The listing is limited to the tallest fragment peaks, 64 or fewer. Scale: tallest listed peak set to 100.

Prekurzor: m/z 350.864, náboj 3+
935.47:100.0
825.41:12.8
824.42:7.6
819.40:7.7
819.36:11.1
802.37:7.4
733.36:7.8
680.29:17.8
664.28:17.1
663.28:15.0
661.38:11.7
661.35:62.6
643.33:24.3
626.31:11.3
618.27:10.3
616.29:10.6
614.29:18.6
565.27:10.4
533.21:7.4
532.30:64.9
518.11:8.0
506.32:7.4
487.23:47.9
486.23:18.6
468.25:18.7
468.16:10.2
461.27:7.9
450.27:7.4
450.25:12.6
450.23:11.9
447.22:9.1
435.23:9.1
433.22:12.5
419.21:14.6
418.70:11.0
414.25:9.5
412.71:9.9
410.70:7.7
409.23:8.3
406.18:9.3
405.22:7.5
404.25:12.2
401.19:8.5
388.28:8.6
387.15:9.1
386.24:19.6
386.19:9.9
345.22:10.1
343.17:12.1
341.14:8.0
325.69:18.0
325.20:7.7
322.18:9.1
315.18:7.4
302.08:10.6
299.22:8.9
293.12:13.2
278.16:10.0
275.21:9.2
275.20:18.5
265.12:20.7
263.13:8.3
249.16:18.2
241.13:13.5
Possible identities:
- ILYEAGEKK (almost certain)
PTMs: none
Calculated monoisotopic mass: 1049.5757 Da
Intensity explained: 24%
Backbone bonds with an ion: 6 of 8
Order not shown by the fragments: none
What each peak is:
275.20 y2
386.24 y3-18
404.25 y3
412.71 y7^2
461.27 y4
532.30 y5
643.33 y6-18
661.35 y6
824.42 y7

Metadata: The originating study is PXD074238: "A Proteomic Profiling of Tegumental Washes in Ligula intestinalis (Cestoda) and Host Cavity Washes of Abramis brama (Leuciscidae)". Sample details: extract: PBS wash with protease inhibitors. Digestion of the proteins employed trypsin. Acquisition instrument: timsTOF Pro.